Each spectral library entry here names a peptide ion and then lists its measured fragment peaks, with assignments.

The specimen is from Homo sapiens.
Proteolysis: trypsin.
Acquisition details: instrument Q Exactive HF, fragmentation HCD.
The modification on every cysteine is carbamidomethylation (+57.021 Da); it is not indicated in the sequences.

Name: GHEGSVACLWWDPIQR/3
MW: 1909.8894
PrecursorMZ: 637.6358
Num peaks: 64
120.081 16
129.102 13
130.065 20
130.086 6
132.081 8
133.043 11 imm(C(cam))
136.076 12
147.113 12
159.092 69 imm(W)
170.060 5
173.129 17
175.119 12 y1
178.053 5
183.113 4
183.149 4
185.165 5
187.087 5
195.088 7 b2
199.181 4
201.123 13
210.025 12
226.155 6
227.175 5
243.134 4
244.166 40
257.161 6 y4++
285.087 5
286.151 4 y2-NH3
303.177 4 y2
324.131 4 b3
328.113 5
343.234 7
346.125 4
351.163 4
453.343 5
491.176 6
496.288 5 y4-NH3
509.188 4
513.315 100 y4
549.243 5 b10++
567.253 7 b6
575.340 5
607.345 4
608.258 4
620.278 4 b7-H2O
628.341 24 y5
691.334 7
707.311 12
712.398 4
713.402 6
719.330 33
736.390 4
798.320 16 b8
804.422 6
814.420 34 y6
832.412 17
851.414 13
883.408 5 a9
911.404 17 b9
933.462 4
950.484 8
961.456 26
1000.500 16 y7
1097.483 5 b10
ID confidence: 99%

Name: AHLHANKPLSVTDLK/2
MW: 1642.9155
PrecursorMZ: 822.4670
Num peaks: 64
129.102 25 y1-H2O
130.086 11 y1-NH3
147.113 25 y1
166.061 7
181.108 10 a2
192.077 14
209.103 100 b2
210.025 5
211.009 7
223.155 7 internal HL-CO
235.119 9
242.187 5 y2-H2O
251.150 15 internal HL
260.197 52 y2
279.145 4
304.003 5
304.026 4
304.177 7 b3-H2O
322.187 85 b3
375.224 12 y3
416.204 10
431.252 16 a4
451.242 8 internal HANK
459.246 21 b4
476.272 22 y4
487.240 10
502.288 6 a5
530.284 21 b5
564.326 5
571.338 4
575.339 6 y5
584.833 6 b11++
613.320 5 internal PLSVTD
635.356 5 b12++
644.322 14 b6
661.876 14 y12++
662.374 27 y6
683.860 6 b13-H2O++
684.363 6 b13-NH3++
692.869 30 b13++
718.417 23 y13++
735.415 7
749.411 12 b14++
772.421 21 b7
786.946 7 y14++
804.945 6
805.448 10
813.459 10 precursor-H2O++
813.957 13 precursor-NH3++
854.492 5 y8-H2O
872.508 41 y8
926.494 6
982.556 8 b9
1000.605 10 y9
1063.553 9
1114.647 16 y10
1168.662 9 b11
1176.633 8
1185.682 28 y11
1305.724 5 y12-NH3
1322.742 35 y12
1384.734 12 b13
1385.734 12 b13 isotope
1435.822 9 y13
ID confidence: 99%